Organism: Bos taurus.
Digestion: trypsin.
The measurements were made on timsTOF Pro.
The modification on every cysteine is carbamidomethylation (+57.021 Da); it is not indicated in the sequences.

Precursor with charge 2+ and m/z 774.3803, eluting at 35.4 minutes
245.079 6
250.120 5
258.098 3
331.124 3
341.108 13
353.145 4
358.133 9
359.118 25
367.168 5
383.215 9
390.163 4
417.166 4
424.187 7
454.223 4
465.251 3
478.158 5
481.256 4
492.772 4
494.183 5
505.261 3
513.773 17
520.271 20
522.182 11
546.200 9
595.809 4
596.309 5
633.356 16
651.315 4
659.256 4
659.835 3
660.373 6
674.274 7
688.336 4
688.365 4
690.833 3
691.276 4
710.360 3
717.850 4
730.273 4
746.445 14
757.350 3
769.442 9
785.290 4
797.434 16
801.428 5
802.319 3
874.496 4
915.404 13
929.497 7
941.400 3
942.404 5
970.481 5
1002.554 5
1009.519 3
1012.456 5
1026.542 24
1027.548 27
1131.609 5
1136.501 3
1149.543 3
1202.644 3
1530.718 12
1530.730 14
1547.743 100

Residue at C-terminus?
The residue is arginine (R).

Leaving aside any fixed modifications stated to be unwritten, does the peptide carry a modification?
Reportable modification: yes; acetylation on the N-terminus.

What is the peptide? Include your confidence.
- [Acetyl]-STDAEQQLLHHAR (99%)

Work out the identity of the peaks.
383.215  y3
417.166  b4
520.271  y4
546.200  b5
633.356  y5
674.274  b6
746.445  y6
785.290  b7-NH3
802.319  b7
874.496  y7
915.404  b8
1002.554  y8
1131.609  y9
1202.644  y10